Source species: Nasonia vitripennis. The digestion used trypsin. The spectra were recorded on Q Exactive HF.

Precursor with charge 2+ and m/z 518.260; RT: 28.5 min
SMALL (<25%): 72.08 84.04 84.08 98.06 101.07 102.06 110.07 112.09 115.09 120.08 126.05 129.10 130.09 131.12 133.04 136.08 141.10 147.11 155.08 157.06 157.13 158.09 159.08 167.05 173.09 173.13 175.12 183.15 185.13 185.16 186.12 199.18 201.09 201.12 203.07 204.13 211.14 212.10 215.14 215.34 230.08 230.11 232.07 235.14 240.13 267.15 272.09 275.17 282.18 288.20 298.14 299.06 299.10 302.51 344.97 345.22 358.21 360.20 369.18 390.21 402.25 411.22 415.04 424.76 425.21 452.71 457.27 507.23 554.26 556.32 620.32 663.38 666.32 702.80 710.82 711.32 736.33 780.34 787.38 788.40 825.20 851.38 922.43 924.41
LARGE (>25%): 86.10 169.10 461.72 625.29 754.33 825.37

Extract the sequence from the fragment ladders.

The precursor, m/z 518.260 with charge state 2+, has neutral mass 1034.505 Da.

y series from the C-terminal end, starting value H2O + H+ (19.018):
y1 175.12: +156.10 = R
y3 425.21: +250.09 = a gap, perhaps S + Y
y4 554.26: +129.05 = E
y5 625.29: +71.03 = A
y6 754.33: +129.04 = E
y7 825.37: +71.04 = A
y8 922.43: +97.06 = P
Mass difference, last y ion to MH+: 113.08 = L/I

b-ion ladder, read starting at the N-terminus, from a single proton (1.007):
b2 211.14: +210.13 = a gap, perhaps L/I + P
b3 282.18: +71.04 = A
b4 411.22: +129.04 = E

Together the steps give LPAEAE<250.09>R, with each open stretch written as its mass. Any L could be I.

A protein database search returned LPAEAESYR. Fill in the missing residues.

Gap 250.09 -> SY (250.095)
Its calculated mass is 1034.503 Da, and the precursor gives 1034.505.

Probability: 99%
Peak assignments: 84.04 = imm(E-H2O), 86.10 = imm(L/I), 102.06 = imm(E), 112.09 = imm(R-NH3), 136.08 = imm(Y), 141.10 = internal PA-CO, 158.09 = y1-NH3+, 169.10 = internal PA, 173.09 = internal AE-CO, 175.12 = y1+, 183.15 = a2+, 201.09 = internal AE, 211.14 = b2+, 282.18 = b3+, 298.14 = internal PAE, 369.18 = internal PAEA, 411.22 = b4+, 425.21 = y3+, 452.71 = y8-H2O++, 461.72 = y8++, 554.26 = y4+, 625.29 = y5+, 736.33 = y6-H2O+, 754.33 = y6+, 825.37 = y7+, 922.43 = y8+